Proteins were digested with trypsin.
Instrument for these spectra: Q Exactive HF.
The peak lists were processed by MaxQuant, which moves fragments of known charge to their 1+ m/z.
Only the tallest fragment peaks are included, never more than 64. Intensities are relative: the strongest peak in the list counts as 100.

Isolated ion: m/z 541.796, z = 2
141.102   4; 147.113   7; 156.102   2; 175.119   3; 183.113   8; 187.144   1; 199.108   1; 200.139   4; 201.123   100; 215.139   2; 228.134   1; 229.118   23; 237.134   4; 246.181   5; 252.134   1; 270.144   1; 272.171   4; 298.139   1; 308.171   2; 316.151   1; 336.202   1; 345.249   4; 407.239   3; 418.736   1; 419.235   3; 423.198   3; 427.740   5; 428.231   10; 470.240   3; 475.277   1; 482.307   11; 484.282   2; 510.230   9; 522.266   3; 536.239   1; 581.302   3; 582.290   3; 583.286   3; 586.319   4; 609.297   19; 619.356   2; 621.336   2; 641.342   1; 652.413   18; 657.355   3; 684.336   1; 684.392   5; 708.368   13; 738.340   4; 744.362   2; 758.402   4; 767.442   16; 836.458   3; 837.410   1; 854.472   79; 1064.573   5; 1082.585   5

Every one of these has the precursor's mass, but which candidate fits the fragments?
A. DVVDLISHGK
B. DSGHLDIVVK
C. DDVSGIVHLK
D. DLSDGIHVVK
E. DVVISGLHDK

D, namely DLSDGIHVVK.

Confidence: very strong
Fragment ions: 147.113: y1, 201.123: a2, 229.118: b2, 237.134: HV internal, 246.181: y2, 298.139: b3-H2O, 308.171: GIH internal, 316.151: b3, 336.202: HVV internal, 345.249: y3, 407.239: GIHV internal, 418.736: y8-H2O^2+, 423.198: DGIH internal, 427.740: y8^2+, 475.277: y9-H2O^2+, 482.307: y4, 484.282: y9^2+, 652.413: y6, 738.340: b7, 767.442: y7, 836.458: y8-H2O, 837.410: b8, 854.472: y8, 1082.585: parent